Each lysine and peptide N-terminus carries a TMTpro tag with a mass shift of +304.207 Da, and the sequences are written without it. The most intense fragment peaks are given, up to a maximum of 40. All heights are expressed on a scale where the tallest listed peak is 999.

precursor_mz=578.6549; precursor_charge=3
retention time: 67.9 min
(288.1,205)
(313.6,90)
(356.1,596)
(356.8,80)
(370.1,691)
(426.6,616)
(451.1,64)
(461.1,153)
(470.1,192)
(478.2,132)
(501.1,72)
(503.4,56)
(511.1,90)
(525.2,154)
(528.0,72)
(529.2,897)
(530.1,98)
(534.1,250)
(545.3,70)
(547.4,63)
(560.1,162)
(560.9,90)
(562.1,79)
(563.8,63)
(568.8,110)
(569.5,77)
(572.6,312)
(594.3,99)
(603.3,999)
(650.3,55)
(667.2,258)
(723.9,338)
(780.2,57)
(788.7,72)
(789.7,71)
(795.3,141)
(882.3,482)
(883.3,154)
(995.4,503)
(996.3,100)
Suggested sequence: SHPLLSQSYELR
Confidence in the match: 99%
Elemental formula: C71[13C]7H125N19[15N]2O23
Precursor mass error: -0.2 ppm
Bond coverage: 7 of 11
Neutral mass: 1732.943 Da
What each peak is: 603.3 -> y10(2+), 529.2 -> b2, 370.1 -> b4(2+), 426.6 -> b5(2+), 995.4 -> y8, 882.3 -> y7, 723.9 -> b10(2+), 572.6 -> parent-H2O(3+), 667.2 -> y5, 534.1 -> b7(2+), 288.1 -> y2, 470.1 -> b6(2+), 883.3 -> y7 isotope, 525.2 -> b7-H2O(2+), 461.1 -> b6-H2O(2+), 795.3 -> y6, 568.8 -> b8-H2O(2+), 996.3 -> y8 isotope, 594.3 -> y10-H2O(2+), 530.1 -> b2 isotope, 511.1 -> b2-H2O, 313.6 -> b3(2+)

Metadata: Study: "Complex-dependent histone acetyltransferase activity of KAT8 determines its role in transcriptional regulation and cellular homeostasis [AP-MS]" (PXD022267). Organism(s): Homo sapiens. Sample details: strain: THP-1; material: cells, anti-FLAG immunoprecipitate; treatment: anti-FLAG pull-down; mixed bait: parental, FLAG-KANSL2, FLAG-KANSL3, FLAG-KAT8. Protease used: trypsin. The instrument was Orbitrap Fusion Lumos, and the fragmentation method was CID. MS2 resolution: low (0.5 m/z tolerance).